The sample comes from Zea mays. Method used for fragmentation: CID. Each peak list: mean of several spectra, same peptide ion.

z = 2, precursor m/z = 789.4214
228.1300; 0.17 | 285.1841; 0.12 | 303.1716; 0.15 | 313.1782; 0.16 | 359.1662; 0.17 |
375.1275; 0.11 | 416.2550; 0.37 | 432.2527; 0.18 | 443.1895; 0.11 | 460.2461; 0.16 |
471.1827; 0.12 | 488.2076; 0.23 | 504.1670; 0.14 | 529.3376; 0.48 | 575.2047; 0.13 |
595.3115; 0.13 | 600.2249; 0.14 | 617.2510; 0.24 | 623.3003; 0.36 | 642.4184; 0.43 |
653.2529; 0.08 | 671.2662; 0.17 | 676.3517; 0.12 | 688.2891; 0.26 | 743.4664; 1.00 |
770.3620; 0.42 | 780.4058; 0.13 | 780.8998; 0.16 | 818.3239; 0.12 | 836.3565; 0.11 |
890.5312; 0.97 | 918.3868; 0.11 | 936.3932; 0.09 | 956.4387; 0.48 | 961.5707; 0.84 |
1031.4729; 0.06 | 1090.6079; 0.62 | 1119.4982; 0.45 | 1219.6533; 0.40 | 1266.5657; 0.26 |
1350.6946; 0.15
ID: LNMEEAFTLLLQR
Assignment confidence: 99%
Formula: C70H116N18O21S
Cleavages seen: 10 of 12
Order not fixed by the main ion series: L1-N2, Q12-R13
Annotation: 743.4664 -> y6; 890.5312 -> y7; 961.5707 -> y8; 1090.6079 -> y9; 529.3376 -> y4; 642.4184 -> y5; 1219.6533 -> y10; 416.2550 -> y3; 688.2891 -> b6; 617.2510 -> b5; 488.2076 -> b4; 359.1662 -> b3; 228.1300 -> b2; 671.2662 -> b6-NH3; 780.8998 -> precursor-NH3^2+; 303.1716 -> y2; 1350.6946 -> y11; 600.2249 -> b5-NH3; 504.1670 -> NMEE internal; 780.4058 -> precursor-H2O^2+; 818.3239 -> b7-NH3; 471.1827 -> b4-NH3; 375.1275 -> NME internal; 918.3868 -> b8-H2O; 936.3932 -> b8; 1031.4729 -> b9-H2O